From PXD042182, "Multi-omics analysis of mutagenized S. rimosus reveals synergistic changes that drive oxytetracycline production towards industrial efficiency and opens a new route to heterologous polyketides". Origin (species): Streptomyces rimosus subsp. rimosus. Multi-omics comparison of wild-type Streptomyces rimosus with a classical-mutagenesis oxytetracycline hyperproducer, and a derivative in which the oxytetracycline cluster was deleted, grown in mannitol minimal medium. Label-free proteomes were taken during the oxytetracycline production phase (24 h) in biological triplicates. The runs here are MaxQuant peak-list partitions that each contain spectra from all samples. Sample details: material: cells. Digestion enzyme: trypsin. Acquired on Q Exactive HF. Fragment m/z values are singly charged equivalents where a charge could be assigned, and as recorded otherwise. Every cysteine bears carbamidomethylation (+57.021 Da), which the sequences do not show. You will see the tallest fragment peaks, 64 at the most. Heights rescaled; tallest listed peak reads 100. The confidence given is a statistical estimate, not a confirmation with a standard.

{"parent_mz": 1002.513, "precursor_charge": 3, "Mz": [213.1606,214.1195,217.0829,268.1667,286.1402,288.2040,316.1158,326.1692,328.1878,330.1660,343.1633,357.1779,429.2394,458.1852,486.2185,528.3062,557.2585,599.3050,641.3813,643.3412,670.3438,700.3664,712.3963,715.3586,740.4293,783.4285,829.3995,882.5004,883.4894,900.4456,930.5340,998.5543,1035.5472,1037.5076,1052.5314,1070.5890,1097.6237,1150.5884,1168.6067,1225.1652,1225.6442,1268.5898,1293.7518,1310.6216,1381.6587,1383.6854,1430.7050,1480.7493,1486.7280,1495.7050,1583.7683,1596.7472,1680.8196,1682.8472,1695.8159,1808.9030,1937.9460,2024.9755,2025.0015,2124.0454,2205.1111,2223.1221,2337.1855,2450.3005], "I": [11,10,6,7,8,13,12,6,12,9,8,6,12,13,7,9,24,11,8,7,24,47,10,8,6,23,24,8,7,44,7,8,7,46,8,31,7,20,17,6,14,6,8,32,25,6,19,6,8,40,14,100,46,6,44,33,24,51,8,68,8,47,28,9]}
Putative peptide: AAAEDVLLVVSELVTNACLHAEGPEELR [99%]
Mods: only the fixed ones; Cleavages seen: 22 of 27; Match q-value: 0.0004; Protein match: Histidine kinase-, DNA gyrase B-, and HSP90-like ATPase (SRIMR7_24870, A0ABY3Z601); Observed mass: 3004.517 Da; Order not fixed by the main ion series: P24-E26, L27-R28
Interpreted peaks: 213.1606 VL internal; 214.1195 b3; 217.0829 SE internal; 288.2040 y2; 316.1158 AED internal; 328.1878 DVL internal; 330.1660 SEL internal; 343.1633 b4; 429.2394 VSEL internal; 458.1852 b5; 557.2585 b6; 643.3412 y5; 670.3438 b7; 700.3664 y6; 783.4285 b8; 829.3995 y7; 882.5004 b9; 900.4456 y8; 1037.5076 y9; 1150.5884 y10; 1168.6067 y21++; 1310.6216 y11; 1381.6587 y12; 1495.7050 y13; 1596.7472 y14; 1695.8159 y15; 1808.9030 y16; 1937.9460 y17; 2024.9755 y18; 2124.0454 y19; 2205.1111 y20-H2O; 2223.1221 y20